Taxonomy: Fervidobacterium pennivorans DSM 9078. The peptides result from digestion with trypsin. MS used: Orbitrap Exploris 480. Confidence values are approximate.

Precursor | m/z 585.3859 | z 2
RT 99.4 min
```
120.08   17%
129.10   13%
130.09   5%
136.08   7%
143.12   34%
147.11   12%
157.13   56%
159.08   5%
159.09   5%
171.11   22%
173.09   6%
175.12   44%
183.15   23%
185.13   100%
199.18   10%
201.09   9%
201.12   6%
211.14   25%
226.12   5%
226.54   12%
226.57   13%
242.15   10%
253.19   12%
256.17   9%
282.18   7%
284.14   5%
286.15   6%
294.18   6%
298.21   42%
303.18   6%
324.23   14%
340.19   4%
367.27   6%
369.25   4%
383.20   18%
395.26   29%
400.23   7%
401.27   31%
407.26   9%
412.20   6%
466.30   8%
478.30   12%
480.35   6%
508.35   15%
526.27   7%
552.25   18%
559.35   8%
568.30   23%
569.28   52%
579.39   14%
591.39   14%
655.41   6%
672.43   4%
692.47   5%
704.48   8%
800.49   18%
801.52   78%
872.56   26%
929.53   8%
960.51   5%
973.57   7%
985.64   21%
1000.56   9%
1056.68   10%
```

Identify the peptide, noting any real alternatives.
1. IALAPLLALFK [99%]

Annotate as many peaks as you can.
120.08 imm(F) | 129.10 y1-H2O | 130.09 y1-NH3 | 147.11 y1 | 157.13 a2 | 183.15 internal PL-CO | 185.13 b2 | 211.14 internal PL | 282.18 internal LAP | 294.18 y2 | 298.21 b3 | 324.23 internal PLL | 369.25 b4 | 395.26 internal LAPL | 401.27 y7 2+ | 407.26 y3 | 466.30 b5 | 478.30 y4 | 508.35 internal PLLAL | 579.39 b6 | 591.39 y5 | 655.41 internal PLLALF | 692.47 b7 | 704.48 y6 | 801.52 y7 | 872.56 y8 | 985.64 y9 | 1056.68 y10

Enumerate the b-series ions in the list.
b2, b3, b4, b5, b6 and b7.

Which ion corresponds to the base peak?
The signal at m/z 185.13 corresponds to b2, namely the first 2 residues (IA), charge 1+.

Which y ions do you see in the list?
y1, y2, y3, y4, y5, y6, y7, y8, y9 and y10.